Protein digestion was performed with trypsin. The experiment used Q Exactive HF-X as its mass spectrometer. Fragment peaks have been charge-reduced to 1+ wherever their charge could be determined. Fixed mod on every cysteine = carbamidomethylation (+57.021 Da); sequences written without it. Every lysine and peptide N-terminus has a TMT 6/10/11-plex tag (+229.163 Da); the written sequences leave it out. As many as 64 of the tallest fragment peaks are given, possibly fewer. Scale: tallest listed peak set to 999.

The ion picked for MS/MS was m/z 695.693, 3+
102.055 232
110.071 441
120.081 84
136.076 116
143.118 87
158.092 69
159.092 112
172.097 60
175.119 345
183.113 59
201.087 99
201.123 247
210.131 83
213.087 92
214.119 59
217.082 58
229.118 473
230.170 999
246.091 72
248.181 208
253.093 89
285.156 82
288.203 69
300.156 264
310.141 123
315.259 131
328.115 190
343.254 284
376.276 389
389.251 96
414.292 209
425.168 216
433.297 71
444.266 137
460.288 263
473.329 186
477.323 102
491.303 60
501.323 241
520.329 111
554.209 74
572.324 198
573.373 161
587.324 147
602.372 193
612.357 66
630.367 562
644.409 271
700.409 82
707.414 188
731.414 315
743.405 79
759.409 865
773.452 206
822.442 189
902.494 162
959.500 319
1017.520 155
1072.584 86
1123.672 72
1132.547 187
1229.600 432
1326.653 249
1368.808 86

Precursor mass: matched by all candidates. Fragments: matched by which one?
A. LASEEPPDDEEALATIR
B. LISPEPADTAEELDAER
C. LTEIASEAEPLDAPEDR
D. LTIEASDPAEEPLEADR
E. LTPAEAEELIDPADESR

Option A. Number of matched b and y ions: 17 for A, 2 for B, 2 for C, 2 for D and 2 for E.

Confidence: 99%
Fragment matches:
- 175.119: y1
- 288.203: y2
- 389.251: y3
- 460.288: y4
- 573.373: y5
- 644.409: y6
- 773.452: y7
- 902.494: y8
- 1017.520: y9
- 1132.547: y10
- 1229.600: y11
- 1326.653: y12
- 343.254: b1
- 414.292: b2
- 501.323: b3
- 630.367: b4
- 759.409: b5
- 158.092: y1-NH3
- 612.357: b4-H2O
- 315.259: a1
- 473.329: a3
- 602.372: a4
- 731.414: a5
- 201.087: int EA
- 213.087: int PD
- 217.082: int SE
- 310.141: int PPD
- 328.115: int PDD
- 425.168: int PPDD
- 554.209: int PPDDE
- 102.055: Imm-E
- 230.170: intact tag